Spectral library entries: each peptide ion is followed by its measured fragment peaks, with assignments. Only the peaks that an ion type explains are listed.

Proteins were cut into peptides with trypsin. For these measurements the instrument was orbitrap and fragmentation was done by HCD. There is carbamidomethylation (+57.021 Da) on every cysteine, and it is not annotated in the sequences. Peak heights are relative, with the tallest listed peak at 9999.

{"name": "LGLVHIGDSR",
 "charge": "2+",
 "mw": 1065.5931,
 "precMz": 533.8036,
 "mz": [262.151, 684.344, 342.677, 547.281, 434.202, 520.329, 284.197, 423.201, 477.263],
 "abundance": [9999, 5601, 4669, 4237, 3620, 2301, 2190, 1667, 1609],
 "ion": ["y2", "y6", "y6++", "y5", "y4", "b5", "b3", "internal HIGD", "y9++"]}
Estimated confidence: 0.99

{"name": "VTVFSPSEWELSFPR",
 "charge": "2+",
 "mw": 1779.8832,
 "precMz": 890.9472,
 "mz": [1247.604, 1334.634, 1481.703, 282.182, 934.481, 183.113, 624.305, 201.124, 748.397, 506.276, 1150.549, 120.081, 173.128, 1580.763, 667.818, 1063.510, 272.173, 619.355, 159.092, 247.144, 219.149, 300.194, 516.287, 334.174, 348.192, 235.108, 157.098, 419.240, 185.093],
 "abundance": [9999, 5258, 3615, 3591, 1850, 1744, 1610, 1538, 1133, 1114, 1096, 1014, 1001, 925, 784, 733, 703, 654, 612, 574, 566, 548, 522, 415, 402, 401, 381, 373, 351],
 "ion": ["y10", "y11", "y12", "b3-H2O", "y7", "b2-H2O", "y10++", "b2", "y6", "y4", "y9", "imm(F)", "a2", "y13", "y11++", "y8", "y2", "y5", "imm(W)", "internal VF", "internal VF-CO", "b3", "b5-H2O", "internal VFS", "internal TVF", "internal FS", "internal SP-CO", "y3", "internal SP"]}
Estimated confidence: 0.99

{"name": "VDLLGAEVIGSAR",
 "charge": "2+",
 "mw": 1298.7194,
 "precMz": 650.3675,
 "mz": [859.462, 328.187, 972.551, 390.204, 215.103, 731.411, 802.440, 503.291],
 "abundance": [9999, 3323, 3001, 2262, 2008, 1627, 1168, 1099],
 "ion": ["y9", "b3", "y10", "y4", "b2", "y7", "y8", "y5"]}
Estimated confidence: 0.99

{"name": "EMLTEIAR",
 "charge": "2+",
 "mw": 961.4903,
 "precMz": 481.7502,
 "mz": [589.330, 702.417, 488.282, 233.095, 359.241, 246.155, 261.091, 175.119, 215.140, 457.213, 243.079, 470.278, 187.142, 342.212, 344.182],
 "abundance": [9999, 6401, 5556, 4255, 2759, 1463, 1398, 1161, 1095, 901, 878, 690, 684, 640, 569],
 "ion": ["y5", "y6", "y4", "a2", "y3", "y2", "b2", "y1", "internal LT", "b4-H2O", "b2-H2O", "y4-H2O", "internal LT-CO", "y3-NH3", "internal LTE"]}
Estimated confidence: 0.99